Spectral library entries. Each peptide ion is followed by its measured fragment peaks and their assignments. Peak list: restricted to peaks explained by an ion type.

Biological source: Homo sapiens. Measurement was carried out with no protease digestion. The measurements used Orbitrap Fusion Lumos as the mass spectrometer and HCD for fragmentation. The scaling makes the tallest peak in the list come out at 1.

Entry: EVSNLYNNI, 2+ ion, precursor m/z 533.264
132.102, 0.343 <y1>
136.076, 0.939 <immonium Y>
184.072, 0.133 <int. SN-18>
201.123, 0.993 <a2>
202.082, 0.457 <int. SN>
211.108, 0.329 <b2-18>
228.134, 0.117 <y2-18>
229.093, 0.227 <int. NN>
229.118, 0.574 <b2>
246.145, 0.339 <y2>
278.114, 0.226 <int. YN>
297.156, 0.185 <int. SNL-18>
298.140, 0.257 <b3-18>
315.166, 0.436 <int. SNL>
343.161, 0.212 <y3-17>
360.187, 0.120 <y3>
391.198, 0.122 <int. NLY>
412.183, 0.527 <b4-18>
430.194, 0.177 <b4>
478.230, 0.177 <int. SNLY>
505.239, 0.106 <y4-18>
506.223, 0.174 <y4-17>
515.284, 0.200 <a5>
525.267, 1.000 <b5-18>
543.278, 0.629 <b5>
688.334, 0.154 <b6-18>
689.308, 0.184 <b6-17>
706.342, 0.182 <b6>
803.359, 0.104 <b7-17>
820.383, 0.163 <b7>
917.402, 0.128 <b8-17>
How sure: very high, 99%